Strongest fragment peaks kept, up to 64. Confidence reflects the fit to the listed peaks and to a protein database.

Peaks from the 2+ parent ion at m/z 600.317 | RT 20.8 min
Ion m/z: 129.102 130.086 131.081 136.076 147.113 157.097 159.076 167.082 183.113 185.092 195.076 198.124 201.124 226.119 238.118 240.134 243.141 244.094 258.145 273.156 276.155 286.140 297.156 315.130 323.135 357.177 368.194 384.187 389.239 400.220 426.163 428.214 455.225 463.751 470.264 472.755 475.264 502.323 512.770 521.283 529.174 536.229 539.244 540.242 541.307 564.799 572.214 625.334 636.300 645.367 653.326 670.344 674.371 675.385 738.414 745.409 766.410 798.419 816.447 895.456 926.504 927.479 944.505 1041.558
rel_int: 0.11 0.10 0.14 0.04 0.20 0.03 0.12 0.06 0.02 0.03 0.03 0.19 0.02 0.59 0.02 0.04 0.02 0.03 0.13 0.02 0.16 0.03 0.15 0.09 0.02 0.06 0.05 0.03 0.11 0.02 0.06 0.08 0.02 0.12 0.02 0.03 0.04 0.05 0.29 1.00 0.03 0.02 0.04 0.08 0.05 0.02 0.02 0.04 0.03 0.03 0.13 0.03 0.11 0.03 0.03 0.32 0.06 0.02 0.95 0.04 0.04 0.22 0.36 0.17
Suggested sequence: ASPQAAD[Carbamidomethyl]LLEK
Match confidence: good
Calculated monoisotopic mass: 1198.6194 Da | Matched intensity: 89% | Bonds covered: 10 of 10 | From protein: Mitogen-activated protein kinase 13 (MAPK13, O15264) | Residues: 277-287 | Protein's organism: Homo sapiens | Neutral mass: 1198.619 Da | Stretches of unproven order: none
Explained peaks:
m/z 129.102: y1-H2O
m/z 130.086: y1-NH3
m/z 131.081: a2
m/z 147.113: y1
m/z 157.097: int(SP-CO)
m/z 159.076: b2
m/z 167.082: int(SP-H2O)
m/z 185.092: int(SP)
m/z 198.124: int(PQ-CO)
m/z 226.119: int(PQ)
m/z 238.118: b3-H2O
m/z 244.094: int(AD[Carbamidomethyl])
m/z 258.145: y2-H2O
m/z 276.155: y2
m/z 286.140: int(D[Carbamidomethyl]L)
m/z 297.156: int(PQA)
m/z 315.130: int(AAD[Carbamidomethyl])
m/z 357.177: int(AD[Carbamidomethyl]L)
m/z 368.194: int(PQAA)
m/z 384.187: b4
m/z 389.239: y3
m/z 428.214: int(AAD[Carbamidomethyl]L)
m/z 455.225: b5
m/z 463.751: y8-H2O++
m/z 470.264: int(AD[Carbamidomethyl]LL)
m/z 472.755: y8++
m/z 502.323: y4
m/z 512.770: y9-NH3++
m/z 521.283: y9++
m/z 540.242: int(PQAAD[Carbamidomethyl])
m/z 564.799: y10++
m/z 653.326: int(PQAAD[Carbamidomethyl]L)
m/z 674.371: y5
m/z 745.409: y6
m/z 816.447: y7
m/z 927.479: y8-NH3
m/z 944.505: y8
m/z 1041.558: y9

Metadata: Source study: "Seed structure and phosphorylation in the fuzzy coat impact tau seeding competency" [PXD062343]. Sampled organism(s): Homo sapiens. Proteins were digested with trypsin. The instrument was Orbitrap Exploris 480, and the fragmentation method was HCD.